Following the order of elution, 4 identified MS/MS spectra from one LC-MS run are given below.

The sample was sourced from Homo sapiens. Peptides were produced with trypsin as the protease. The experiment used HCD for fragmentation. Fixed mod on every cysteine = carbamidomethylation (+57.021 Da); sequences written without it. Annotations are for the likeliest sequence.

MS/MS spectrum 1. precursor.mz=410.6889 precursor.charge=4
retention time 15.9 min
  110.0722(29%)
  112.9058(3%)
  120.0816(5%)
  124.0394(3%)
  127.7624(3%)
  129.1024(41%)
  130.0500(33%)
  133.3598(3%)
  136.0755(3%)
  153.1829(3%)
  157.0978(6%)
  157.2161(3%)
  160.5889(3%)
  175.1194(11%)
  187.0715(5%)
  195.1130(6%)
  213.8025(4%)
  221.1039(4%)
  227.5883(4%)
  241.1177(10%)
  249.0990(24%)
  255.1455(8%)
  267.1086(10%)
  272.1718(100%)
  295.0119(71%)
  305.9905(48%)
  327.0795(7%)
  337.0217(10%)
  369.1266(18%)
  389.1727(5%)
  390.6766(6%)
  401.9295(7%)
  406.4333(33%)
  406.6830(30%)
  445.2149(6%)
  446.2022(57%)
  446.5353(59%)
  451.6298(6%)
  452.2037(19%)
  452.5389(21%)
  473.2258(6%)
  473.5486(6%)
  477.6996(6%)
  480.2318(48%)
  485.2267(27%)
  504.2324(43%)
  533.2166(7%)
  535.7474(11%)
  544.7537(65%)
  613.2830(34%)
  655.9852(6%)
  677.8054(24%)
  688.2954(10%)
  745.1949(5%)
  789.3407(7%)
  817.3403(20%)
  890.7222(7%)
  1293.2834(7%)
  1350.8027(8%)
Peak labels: 175.1194: y1; 272.1718: y2; 480.2318: y8^2; 544.7537: y9^2; 613.2830: y10^2; 677.8054: y11^2; 452.2037: y11^3; 485.2267: y12^3; 504.2324: y13^3; 187.0715: b2; 255.1455: y2-NH3; 535.7474: y9-H2O^2; 406.4333: p-NH3^4; 129.1024: internal GV-CO; 157.0978: internal GV; 249.0990: internal EH-H2O; 267.1086: internal EH; 110.0722: immonium H; 406.6830: p-NH3^4 iso1; 452.5389: y11^3 iso1
ID: Q[+0.9840]GVEHEASRDEEPR, near certain, 99%
Precursor error: +1.9 ppm; Protein: Ly6/PLAUR domain-containing protein 3 (LYPD3, O95274); Protein positions: 282-295; Protein's organism: Homo sapiens; Measured neutral mass: 1638.726 Da

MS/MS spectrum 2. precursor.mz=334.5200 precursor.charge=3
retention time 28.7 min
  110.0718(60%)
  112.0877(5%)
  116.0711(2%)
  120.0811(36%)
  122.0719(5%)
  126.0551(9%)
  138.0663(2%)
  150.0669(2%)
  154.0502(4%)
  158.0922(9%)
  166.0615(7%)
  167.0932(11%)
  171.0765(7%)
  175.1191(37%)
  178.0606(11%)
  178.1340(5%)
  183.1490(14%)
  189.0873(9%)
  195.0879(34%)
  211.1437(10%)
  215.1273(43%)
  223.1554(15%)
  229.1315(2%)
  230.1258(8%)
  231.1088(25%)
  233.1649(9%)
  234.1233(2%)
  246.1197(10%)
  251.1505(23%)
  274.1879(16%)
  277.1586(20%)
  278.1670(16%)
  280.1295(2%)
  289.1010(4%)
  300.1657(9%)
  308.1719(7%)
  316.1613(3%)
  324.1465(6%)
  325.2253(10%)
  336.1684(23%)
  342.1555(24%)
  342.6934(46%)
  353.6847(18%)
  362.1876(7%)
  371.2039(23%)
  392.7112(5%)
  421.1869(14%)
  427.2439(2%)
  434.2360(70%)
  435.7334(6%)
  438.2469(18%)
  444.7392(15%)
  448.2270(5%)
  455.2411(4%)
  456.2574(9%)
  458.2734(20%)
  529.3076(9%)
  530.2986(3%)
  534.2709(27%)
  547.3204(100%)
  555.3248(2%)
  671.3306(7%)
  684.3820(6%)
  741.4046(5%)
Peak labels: 175.1191: y1; 434.2360: y4; 547.3204: y5; 684.3820: y6; 342.6934: y6^2; 741.4046: y7; 371.2039: y7^2; 444.7392: y8^2; 455.2411: b4; 158.0922: y1-NH3; 229.1315: y2-NH3; 316.1613: y3-NH3; 529.3076: y5-H2O; 530.2986: y5-NH3; 435.7334: y8-H2O^2; 233.1649: a2; 427.2439: a4; 167.0932: internal GH-CO; 171.0765: internal TS-H2O; 189.0873: internal TS; 195.0879: internal GH; 223.1554: internal HL-CO; 251.1505: internal HL; 308.1719: internal GHL; 342.1555: internal FGH; 110.0718: immonium H; 112.0877: immonium R-NH3; 120.0811: immonium F
ID: LFGHLTSAR, very likely, 90%
Precursor error: -7.2 ppm; Protein: Protein PHTF2 (PHTF2, Q8N3S3); Protein positions: 587-595; Protein's organism: Homo sapiens; Measured neutral mass: 1000.538 Da

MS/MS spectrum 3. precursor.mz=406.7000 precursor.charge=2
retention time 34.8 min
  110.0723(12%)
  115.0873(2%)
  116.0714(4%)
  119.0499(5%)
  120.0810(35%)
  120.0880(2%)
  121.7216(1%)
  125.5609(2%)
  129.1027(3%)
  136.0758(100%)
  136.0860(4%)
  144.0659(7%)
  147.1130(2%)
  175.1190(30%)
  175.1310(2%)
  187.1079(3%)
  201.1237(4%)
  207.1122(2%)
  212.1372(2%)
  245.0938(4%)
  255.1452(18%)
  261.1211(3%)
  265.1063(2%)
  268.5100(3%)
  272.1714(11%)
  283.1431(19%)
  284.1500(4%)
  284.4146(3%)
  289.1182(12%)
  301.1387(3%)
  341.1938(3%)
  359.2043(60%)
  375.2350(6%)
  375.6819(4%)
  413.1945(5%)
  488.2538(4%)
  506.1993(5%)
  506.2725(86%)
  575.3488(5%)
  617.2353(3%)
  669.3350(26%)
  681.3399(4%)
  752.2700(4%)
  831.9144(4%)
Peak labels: 175.1190: y1; 272.1714: y2; 359.2043: y3; 506.2725: y4; 669.3350: y5; 144.0659: b1; 255.1452: y2-NH3; 341.1938: y3-H2O; 289.1182: b2-H2O; 116.0714: a1; 120.0810: immonium F; 136.0758: immonium Y
ID: [+42.0106]-TYFSPR, near certain, 99%
Precursor error: -1.2 ppm; Protein: Ly6/PLAUR domain-containing protein 3 (LYPD3, O95274); Protein positions: 229-234; Protein's organism: Homo sapiens; Measured neutral mass: 811.385 Da

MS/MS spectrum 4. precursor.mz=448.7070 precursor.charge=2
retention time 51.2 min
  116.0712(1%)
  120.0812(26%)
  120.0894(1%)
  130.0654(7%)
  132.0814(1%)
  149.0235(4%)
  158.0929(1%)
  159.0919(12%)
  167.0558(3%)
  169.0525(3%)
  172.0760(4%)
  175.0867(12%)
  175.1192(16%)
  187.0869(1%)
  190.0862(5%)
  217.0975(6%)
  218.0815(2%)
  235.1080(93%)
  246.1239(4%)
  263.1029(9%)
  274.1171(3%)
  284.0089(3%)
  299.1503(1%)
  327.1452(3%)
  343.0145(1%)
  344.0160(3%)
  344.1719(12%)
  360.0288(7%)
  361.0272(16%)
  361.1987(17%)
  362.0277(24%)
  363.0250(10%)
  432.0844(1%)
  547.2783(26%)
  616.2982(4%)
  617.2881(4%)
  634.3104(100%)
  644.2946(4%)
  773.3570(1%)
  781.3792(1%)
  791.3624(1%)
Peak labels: 175.1192: y1; 361.1987: y2; 547.2783: y3; 634.3104: y4; 781.3792: y5; 263.1029: b2; 158.0929: y1-NH3; 344.1719: y2-NH3; 616.2982: y4-H2O; 617.2881: y4-NH3; 235.1080: a2; 246.1239: internal SW-CO; 274.1171: internal SW; 120.0812: immonium F; 159.0919: immonium W
ID: DFSWWR, near certain, 99%
Precursor error: +2.0 ppm; Protein: Sodium-coupled neutral amino acid symporter 2 (SLC38A2, Q96QD8); Protein positions: 407-412; Protein's organism: Homo sapiens; Measured neutral mass: 895.399 Da